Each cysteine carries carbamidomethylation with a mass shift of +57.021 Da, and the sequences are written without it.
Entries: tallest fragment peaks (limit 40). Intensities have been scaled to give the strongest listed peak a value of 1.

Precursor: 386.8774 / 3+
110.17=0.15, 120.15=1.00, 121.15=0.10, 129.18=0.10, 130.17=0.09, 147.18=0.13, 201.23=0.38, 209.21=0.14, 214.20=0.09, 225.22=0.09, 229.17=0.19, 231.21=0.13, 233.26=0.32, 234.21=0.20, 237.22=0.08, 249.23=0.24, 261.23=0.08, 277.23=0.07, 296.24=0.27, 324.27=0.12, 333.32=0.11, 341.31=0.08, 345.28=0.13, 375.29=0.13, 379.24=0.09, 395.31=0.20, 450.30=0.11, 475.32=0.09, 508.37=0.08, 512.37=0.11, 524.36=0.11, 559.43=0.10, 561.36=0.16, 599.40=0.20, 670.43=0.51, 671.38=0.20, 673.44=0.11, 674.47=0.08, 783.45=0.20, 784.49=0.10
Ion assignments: 147.18 y1, 375.29 y3, 512.37 y4, 599.40 y5, 670.43 y6, 783.45 y7, 229.17 b2, 324.27 b6++, 129.18 y1-H2O, 201.23 a2, 110.17 imm(H), 120.15 imm(F), 671.38 y6 iso1
Assignment: VEFLASHVEK
Reliability: high, 99%
PTMs: none
Molecular formula: C53H83N13O16
Error: +2.0 ppm
Matched intensity: 50%
Protein match: Short-chain dehydrogenase/reductase SDR (Nmar_1043, A9A3K7)
Organism: Nitrosopumilus maritimus
Neutral mass: 1157.610 Da
Order not fixed by the main ion series: V1-E2, V8-E9

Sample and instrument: Species: Nitrosopumilus maritimus SCM1. Sample conditions: strain: SCM1; material: whole cells; medium: trace metal clean medium with 1 mM ammonia. For digestion, trypsin was used. Tandem mass spectra were obtained on Orbitrap Fusion. Low-resolution MS/MS; allow 0.5 m/z on fragment masses.